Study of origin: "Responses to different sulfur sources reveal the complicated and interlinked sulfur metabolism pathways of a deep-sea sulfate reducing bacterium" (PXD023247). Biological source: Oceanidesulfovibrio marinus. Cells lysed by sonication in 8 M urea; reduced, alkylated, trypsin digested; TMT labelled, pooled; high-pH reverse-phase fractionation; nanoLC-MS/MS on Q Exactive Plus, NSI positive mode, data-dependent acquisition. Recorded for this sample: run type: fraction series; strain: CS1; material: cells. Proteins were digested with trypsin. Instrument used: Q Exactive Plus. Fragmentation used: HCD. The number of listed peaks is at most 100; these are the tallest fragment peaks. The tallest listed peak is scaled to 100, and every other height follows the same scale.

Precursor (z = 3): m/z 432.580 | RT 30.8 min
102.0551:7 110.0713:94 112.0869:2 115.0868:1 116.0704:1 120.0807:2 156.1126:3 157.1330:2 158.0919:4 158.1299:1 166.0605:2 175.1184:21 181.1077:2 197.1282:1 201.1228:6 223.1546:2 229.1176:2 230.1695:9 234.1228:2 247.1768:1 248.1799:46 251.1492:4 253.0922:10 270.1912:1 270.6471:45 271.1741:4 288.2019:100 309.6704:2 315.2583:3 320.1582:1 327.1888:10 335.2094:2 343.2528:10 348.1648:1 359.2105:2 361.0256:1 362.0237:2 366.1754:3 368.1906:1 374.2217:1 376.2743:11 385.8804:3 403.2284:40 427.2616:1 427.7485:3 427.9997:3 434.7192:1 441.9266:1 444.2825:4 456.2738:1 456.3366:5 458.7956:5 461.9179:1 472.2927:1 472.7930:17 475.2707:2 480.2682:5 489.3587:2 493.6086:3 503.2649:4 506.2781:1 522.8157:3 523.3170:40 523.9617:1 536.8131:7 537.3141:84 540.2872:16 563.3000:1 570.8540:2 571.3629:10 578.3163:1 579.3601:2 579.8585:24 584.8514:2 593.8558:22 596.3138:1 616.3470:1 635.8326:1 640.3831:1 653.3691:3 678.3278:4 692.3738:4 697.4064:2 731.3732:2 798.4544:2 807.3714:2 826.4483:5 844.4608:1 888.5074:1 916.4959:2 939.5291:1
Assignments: 376.2743: y1, 230.1695: cleaved tag, 102.0551: imm(E), 678.3278: b4, 489.3587: y2, 807.3714: b5, 359.2105: b1, 120.0807: imm(F), 506.2781: b2, 563.3000: b3
Putative IDs:
1. (+229.16)-EFGDELK(+229.16) [0.90]
PTMs: a TMT 6/10/11-plex tag on the N-terminus and a TMT 6/10/11-plex tag on K7 | Elemental formula: C53[13C]8H96N10[15N]2O18 | Theoretical neutral mass: 1294.7175 Da | Explained intensity: 5% | Cleavages seen: 6 of 6 | Precursor neutral mass: 1294.718 Da | Order not fixed by the main ion series: none